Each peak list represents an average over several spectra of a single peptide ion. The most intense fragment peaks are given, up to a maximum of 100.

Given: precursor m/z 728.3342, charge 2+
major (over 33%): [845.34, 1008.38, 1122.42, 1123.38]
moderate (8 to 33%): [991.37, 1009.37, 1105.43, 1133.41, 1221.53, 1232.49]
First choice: AYVNYNNQGDAAR 90%
Formula: C61H90N20O22
Bond coverage: 4 of 12
Order taken from the database: A1-Y2, N6-R13
Fragment assignments:
845.34 y8
1008.38 y9
1122.42 y10
1221.53 y11
991.37 y9-17
1105.43 y10-17
1009.37 y9 M+1
1123.38 y10 M+1

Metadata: The sample under study is from Zea mays. The method of fragmentation was HCD. Fragment tolerance: 0.5 m/z.